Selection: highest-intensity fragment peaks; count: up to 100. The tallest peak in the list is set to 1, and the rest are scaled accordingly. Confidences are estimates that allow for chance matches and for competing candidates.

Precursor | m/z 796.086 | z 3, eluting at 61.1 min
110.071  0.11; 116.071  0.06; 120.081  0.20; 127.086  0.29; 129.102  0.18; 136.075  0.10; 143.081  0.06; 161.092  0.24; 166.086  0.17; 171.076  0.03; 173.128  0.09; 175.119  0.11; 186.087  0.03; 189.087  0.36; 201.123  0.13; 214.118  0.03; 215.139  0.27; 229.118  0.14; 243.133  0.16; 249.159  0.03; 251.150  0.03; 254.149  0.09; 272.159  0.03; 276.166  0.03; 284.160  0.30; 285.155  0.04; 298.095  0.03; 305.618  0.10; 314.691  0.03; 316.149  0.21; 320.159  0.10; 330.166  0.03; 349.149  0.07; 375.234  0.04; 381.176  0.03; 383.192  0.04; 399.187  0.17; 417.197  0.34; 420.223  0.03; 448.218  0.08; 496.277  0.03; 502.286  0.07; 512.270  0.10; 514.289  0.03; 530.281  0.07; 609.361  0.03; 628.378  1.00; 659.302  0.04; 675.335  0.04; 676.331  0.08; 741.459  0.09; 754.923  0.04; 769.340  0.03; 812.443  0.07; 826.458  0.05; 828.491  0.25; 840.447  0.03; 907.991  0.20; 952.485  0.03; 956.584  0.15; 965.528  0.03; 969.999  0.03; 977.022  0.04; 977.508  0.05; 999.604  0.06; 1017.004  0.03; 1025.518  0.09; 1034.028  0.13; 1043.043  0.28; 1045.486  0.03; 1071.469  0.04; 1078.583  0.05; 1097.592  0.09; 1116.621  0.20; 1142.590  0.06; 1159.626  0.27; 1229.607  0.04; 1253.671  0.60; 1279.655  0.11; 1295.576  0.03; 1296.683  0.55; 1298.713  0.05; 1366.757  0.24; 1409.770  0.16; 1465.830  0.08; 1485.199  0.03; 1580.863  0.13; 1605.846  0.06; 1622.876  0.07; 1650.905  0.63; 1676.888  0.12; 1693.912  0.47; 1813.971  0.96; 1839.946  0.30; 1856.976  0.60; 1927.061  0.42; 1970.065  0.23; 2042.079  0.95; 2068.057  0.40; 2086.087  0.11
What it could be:
#1 TSLDLYANVIHC(+57.02)K(+43.01)SLPGVVTR, 0.90
Modified residues: carbamidomethylation on C12 and carbamylation on K13 | Formula: C104H172N30O32S | Calculated mass: 2385.2475 Da | Share of listed intensity explained: 52% | Backbone bonds with an ion: 17 of 20 | Organism: Mus musculus | Measured neutral mass: 2385.236 Da | Order not fixed by the main ion series: T1-S2, P16-V18
Peak labels:
110.071,Imm-H
136.075,Imm-Y
161.092,a2
171.076,b2-H2O
173.128,int. SL-CO
175.119,y1
186.087,int. AN
189.087,b2
201.123,int. SL
214.118,int. NV
229.118,int. LD
251.150,int. IH
254.149,int. PGV
276.166,y2
284.160,b3-H2O
285.155,int. ANV
298.095,int. HC(+57.02)
314.691,y6++
316.149,int. SLD
349.149,int. YAN
375.234,y3
399.187,b4-H2O
417.197,b4
448.218,int. YANV
502.286,a5
512.270,b5-H2O
530.281,b5
628.378,y6
675.335,b6-H2O
741.459,y7
754.923,y13++
828.491,y8
977.022,y17-NH3++
999.604,y9
1043.043,y18++
1142.590,y10-NH3
1159.626,y10
1279.655,y11-NH3
1296.683,y11
1409.770,y12
1605.846,y14-NH3
1622.876,y14
1676.888,y15-NH3
1693.912,y15
1839.946,y16-NH3
1856.976,y16
1970.065,y17
2068.057,y18-NH3

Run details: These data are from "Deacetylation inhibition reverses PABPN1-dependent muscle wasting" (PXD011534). Taxonomy: Mus musculus. The study asks how reduced PABPN1 levels cause muscle wasting by comparing proteome and acetylome of mouse muscles expressing shRNA against PABPN1 with control muscles. Acetylated peptides were enriched with anti-acetyl-lysine beads and analysed alongside total proteomes. Experimental condition: genotype: PABPN1 knockdown (shRNA); extract: acetyl-lysine peptide enrichment. Protein cleavage by trypsin. Which instrument? Q Exactive.